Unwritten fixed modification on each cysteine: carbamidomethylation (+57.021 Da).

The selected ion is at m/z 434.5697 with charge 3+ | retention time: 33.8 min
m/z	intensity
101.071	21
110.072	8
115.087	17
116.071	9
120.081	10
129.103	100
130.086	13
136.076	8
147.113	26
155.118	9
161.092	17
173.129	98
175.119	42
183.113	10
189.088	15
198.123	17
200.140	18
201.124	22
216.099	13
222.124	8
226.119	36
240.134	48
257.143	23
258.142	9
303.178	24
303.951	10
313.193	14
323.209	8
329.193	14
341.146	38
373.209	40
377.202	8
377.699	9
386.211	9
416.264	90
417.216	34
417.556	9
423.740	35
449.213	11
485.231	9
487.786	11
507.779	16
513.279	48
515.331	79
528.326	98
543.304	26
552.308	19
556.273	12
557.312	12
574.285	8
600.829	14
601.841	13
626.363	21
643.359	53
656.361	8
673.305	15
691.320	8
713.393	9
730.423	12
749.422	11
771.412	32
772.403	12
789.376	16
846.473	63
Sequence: TSVTEKSPVPEK, good, 90%
Modified residues: none
Precursor mass error: -0.1 ppm
Share of listed intensity explained: 18%
Cleavages seen: 6 of 11
Protein: Ladinin-1 (Lad1, P57016)
Location: 234-245
Observed mass: 1300.687 Da
Residues the ladder does not order: T4-K6, S7-V9, P10-E11
Peak identities: 147.113 y1, 373.209 y3, 656.361 y6, 507.779 y9^2+, 557.312 y10^2+, 600.829 y11^2+, 189.088 b2, 129.103 y1-H2O, 130.086 y1-NH3, 258.142 y2-H2O, 552.308 y5-NH3, 161.092 a2
Probably mixed in: EKGSTASQVLQR (3+), giving 175.119 y1, 303.178 y2, 416.264 y3, 515.331 y4, 574.285 b6, 730.423 y6, 789.376 b8

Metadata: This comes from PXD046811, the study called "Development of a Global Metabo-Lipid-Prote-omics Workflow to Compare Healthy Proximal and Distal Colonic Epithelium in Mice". In terms of species, the sample is from Mus musculus. Conditions of this sample: genotype: wild type; health: healthy. Proteins were proteolysed with trypsin. Run on Q Exactive HF-X, fragmented with HCD.